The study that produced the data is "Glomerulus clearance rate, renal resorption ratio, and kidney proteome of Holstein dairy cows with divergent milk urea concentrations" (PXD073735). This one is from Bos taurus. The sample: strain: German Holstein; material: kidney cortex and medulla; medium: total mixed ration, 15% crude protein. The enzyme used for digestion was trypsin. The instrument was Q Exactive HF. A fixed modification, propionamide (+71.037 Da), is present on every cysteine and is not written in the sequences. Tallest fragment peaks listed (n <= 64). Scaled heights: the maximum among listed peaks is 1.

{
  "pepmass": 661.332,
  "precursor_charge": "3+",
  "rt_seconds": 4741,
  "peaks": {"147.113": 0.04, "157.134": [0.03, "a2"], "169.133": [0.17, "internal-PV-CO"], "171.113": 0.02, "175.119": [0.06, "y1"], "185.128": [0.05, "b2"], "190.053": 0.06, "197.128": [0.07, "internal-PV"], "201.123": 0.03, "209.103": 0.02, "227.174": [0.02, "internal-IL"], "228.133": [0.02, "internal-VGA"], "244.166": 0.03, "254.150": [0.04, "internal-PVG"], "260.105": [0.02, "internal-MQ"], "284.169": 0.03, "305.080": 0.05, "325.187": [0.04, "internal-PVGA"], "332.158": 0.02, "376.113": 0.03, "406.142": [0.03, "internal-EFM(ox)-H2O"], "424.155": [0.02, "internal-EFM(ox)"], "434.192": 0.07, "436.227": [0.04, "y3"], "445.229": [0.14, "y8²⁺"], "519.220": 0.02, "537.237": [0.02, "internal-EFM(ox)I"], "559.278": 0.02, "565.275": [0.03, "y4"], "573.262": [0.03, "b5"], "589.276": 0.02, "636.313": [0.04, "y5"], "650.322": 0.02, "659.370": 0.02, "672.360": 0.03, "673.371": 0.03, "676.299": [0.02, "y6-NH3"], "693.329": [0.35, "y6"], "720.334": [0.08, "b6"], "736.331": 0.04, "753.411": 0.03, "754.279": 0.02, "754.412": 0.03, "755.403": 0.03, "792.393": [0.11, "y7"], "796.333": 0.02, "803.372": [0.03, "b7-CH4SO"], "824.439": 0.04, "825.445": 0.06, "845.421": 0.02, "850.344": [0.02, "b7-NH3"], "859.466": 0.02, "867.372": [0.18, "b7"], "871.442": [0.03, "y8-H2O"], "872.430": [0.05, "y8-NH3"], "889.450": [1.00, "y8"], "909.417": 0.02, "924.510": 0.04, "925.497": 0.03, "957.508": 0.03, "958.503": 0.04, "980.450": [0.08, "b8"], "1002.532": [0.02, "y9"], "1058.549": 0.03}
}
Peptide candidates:
1) LAMQEFM(ox)ILPVGAENFR (likely, 70%)
2) LAM(ox)QEFMILPVGAENFR (unlikely, 25%)
Same sequence; the site is what is uncertain.
Protein's organism: Bos taurus